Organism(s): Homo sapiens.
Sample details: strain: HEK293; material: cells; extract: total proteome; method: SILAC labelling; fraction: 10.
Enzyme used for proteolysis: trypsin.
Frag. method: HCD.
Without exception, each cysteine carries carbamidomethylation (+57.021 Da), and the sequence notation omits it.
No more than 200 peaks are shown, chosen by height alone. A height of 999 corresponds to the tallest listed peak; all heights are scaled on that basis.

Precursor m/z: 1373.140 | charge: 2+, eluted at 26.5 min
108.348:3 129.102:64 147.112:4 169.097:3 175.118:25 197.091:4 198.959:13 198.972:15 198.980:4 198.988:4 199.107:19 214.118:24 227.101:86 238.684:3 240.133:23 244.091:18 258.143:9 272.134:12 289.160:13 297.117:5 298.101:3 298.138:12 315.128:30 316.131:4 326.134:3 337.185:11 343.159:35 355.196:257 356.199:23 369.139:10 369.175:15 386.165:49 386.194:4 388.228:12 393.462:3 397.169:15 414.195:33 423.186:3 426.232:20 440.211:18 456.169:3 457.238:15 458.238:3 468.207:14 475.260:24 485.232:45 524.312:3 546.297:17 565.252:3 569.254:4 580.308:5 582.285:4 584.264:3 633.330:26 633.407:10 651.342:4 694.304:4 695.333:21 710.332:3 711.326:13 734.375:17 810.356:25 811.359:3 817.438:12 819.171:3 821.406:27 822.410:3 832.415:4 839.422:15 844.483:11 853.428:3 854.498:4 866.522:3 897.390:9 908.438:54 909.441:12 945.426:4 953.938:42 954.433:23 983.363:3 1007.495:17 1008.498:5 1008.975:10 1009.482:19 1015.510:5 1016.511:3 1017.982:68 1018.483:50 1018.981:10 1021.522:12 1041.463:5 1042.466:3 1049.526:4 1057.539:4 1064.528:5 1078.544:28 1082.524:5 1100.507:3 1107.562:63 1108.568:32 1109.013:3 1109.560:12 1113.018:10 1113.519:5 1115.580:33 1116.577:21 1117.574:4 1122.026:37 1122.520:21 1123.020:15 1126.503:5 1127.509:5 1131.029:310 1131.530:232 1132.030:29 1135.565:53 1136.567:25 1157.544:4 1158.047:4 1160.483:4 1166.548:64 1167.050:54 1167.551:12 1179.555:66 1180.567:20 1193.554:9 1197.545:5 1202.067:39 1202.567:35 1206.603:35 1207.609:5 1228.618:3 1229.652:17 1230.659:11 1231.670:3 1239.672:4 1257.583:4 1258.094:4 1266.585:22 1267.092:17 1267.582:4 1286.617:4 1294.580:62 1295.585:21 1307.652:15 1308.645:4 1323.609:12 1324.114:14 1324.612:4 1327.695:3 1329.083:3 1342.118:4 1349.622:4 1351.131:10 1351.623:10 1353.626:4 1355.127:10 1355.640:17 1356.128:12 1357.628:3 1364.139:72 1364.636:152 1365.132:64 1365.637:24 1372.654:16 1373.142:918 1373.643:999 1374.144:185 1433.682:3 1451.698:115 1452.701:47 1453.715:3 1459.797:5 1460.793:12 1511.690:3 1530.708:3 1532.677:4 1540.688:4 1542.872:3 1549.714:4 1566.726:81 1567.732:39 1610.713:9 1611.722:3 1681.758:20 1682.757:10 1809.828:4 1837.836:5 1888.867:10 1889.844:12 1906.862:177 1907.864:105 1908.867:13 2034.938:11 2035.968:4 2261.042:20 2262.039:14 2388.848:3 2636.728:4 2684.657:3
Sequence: VNEAAPEKPQDDSGTAGGISSTSASVNR, secure, 99%
Calculated mass: 2744.2849 Da
Bond coverage: 25 of 27
From protein: E3 ubiquitin-protein ligase UBR4 (UBR4, Q5T4S7)
Location: 3767-3794
Protein's organism: Homo sapiens
Neutral mass: 2744.265 Da
Peak annotations: 1373.643 [p 2+ M+1]; 1373.142 [p 2+]; 1131.029 [y23 2+]; 355.196 [int(PEK)]; 1131.530 [y23 2+ M+1]; 1374.144 [p 2+ M+2]; 1906.862 [y20]; 1364.636 [p-NH3 2+]; 1451.698 [y16]; 1907.864 [y20 M+1]; 227.101 [int(PE)]; 1566.726 [y17]; 1364.139 [p-H2O 2+]; 1017.982 [y21 2+]; 1179.555 [b11]; 1166.548 [y24 2+]; 1365.132 [p-NH3 2+ M+1]; 1294.580 [b12]; 908.438 [y9]; 1167.050 [y24 2+ M+1]; 1135.565 [y12]; 1018.483 [y21 2+ M+1]; 386.165 [int(NEAA)]; 1452.701 [y16 M+1]; 485.232 [b5]; 953.938 [y20 2+]; 1202.067 [y25 2+]; 1567.732 [y17 M+1]; 1122.026 [y23-H2O 2+]; 343.159 [b3]; 1206.603 [y13]; 1202.567 [y25 2+ M+1]; 414.195 [b4]; 315.128 [int(NEA)]; 1132.030 [y23 2+ M+2]; 1078.544 [y11]; 821.406 [y8]; 633.330 [y6]; 175.118 [y1]; 1136.567 [y12 M+1]; 214.118 [b2]; 1365.637 [p-NH3 2+ M+2]; 475.260 [y4]; 356.199 [int(PEK) M+1]; 954.433 [y20 2+ M+1]; 240.133 [int(AAP)]; 1266.585 [y26 2+]; 695.333 [int(PEKPQD)]; 1295.585 [b12 M+1]; 1122.520 [y23-H2O 2+ M+1]; 1180.567 [b11 M+1]; 426.232 [int(APEK)]; 1681.758 [y18]; 2261.042 [y23]; 199.107 [int(PE-CO)]; 1009.482 [y21-H2O 2+ M+1]; 244.091 [int(NE)]; 734.375 [y7]; 546.297 [y5]; 1267.092 [y26 2+ M+1]; 1307.652 [y14]; 397.169 [b4-NH3]; 1123.020 [y23-H2O 2+ M+2]; 369.175 [int(EAAP)]; 839.422 [b8]; 457.238 [a5]; 1324.114 [y27 2+ M+1]; 2262.039 [y23 M+1]; 468.207 [b5-NH3]; 711.326 [b7]; 289.160 [y2]; 1908.867 [y20 M+2]; 1323.609 [y27 2+]; 298.138 [int(APE)]; 1167.551 [y24 2+ M+2]; 909.441 [y9 M+1]; 272.134 [y2-NH3]; 1889.844 [y20-NH3]; 388.228 [y3]; 1021.522 [y10]; 337.185 [int(PEK-H2O)]; 1018.981 [y21 2+ M+2]; 1008.975 [y21-H2O 2+]; 1888.867 [y20-H2O]; 1682.757 [y18 M+1]; 1193.554 [y25-NH3 2+]; 258.143 [int(EK)]; 1610.713 [b16]; 1837.836 [b19]; 1064.528 [b10]; 1207.609 [y13 M+1]; 297.117 [int(NEA-H2O)]; 580.308 [int(PEKPQ)]; 1158.047 [y24-H2O 2+ M+1]; 945.426 [y20-NH3 2+]; 582.285 [b6]; 1157.544 [y24-H2O 2+]; 1258.094 [y26-H2O 2+ M+1]; 1308.645 [y14 M+1]; 1257.583 [y26-H2O 2+]; 694.304 [b7-NH3]; 1324.612 [y27 2+ M+2]; 316.131 [int(NEA) M+1]; 197.091 [b2-NH3]; 1100.507 [b23 2+]; 456.169 [int(PQDD)]; 169.097 [int(AP)]; 458.238 [a5 M+1]; 1453.715 [y16 M+2]; 1433.682 [y16-H2O]; 822.410 [y8 M+1]; 1611.722 [b16 M+1]; 326.134 [b3-NH3]